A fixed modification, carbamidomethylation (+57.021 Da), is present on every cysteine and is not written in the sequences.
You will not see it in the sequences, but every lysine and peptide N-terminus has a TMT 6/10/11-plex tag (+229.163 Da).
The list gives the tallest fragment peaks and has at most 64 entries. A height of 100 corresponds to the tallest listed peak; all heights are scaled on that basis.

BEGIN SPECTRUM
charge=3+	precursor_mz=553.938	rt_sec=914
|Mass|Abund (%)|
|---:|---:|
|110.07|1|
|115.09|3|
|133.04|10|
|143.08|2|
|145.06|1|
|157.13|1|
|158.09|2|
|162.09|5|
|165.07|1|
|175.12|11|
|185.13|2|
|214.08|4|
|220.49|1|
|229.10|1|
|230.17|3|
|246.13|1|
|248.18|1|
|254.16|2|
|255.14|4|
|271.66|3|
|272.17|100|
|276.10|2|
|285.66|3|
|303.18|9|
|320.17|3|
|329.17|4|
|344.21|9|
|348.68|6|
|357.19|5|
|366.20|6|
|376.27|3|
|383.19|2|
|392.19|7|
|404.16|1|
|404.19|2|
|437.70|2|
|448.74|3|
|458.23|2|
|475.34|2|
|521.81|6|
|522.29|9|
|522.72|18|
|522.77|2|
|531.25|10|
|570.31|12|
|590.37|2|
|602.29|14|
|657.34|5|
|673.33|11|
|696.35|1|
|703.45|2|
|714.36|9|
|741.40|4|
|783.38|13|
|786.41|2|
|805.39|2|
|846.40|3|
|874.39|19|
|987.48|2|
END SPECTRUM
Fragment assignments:
| m/z | ion |
|---|---|
| 175.12 | y1 |
| 272.17 | y2 |
| 531.25 | y5 |
| 602.29 | y6 |
| 673.33 | y7 |
| 786.41 | y8 |
| 344.21 | b1 |
| 570.31 | b3 |
| 657.34 | b4 |
| 714.36 | b5 |
| 874.39 | b6 |
| 987.48 | b7 |
| 158.09 | y1-17 |
| 254.16 | y2-18 |
| 255.14 | y2-17 |
| 696.35 | b5-18 |
| 846.40 | a6 |
| 115.09 | AA-28 internal |
| 143.08 | AA internal |
| 145.06 | SG internal |
| 157.13 | LA-28 internal |
| 185.13 | LA internal |
| 133.04 | C(cam) immonium |
| 230.17 | whole tag |
Top candidate: NPESGCLAAGSDPR
Confidence in the match: confident
Mods: only the fixed ones | Theoretical neutral mass: 1658.7885 Da | Intensity explained: 63% | Backbone bonds with an ion: 10 of 13 | Measured neutral mass: 1658.792 Da

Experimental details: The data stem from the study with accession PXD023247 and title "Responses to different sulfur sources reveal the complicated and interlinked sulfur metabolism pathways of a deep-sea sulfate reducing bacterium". Sampled organism(s): Oceanidesulfovibrio marinus. Sample details: run type: fraction series; strain: CS1; material: cells. Proteolytic enzyme: trypsin. Run on Q Exactive Plus, fragmented with HCD.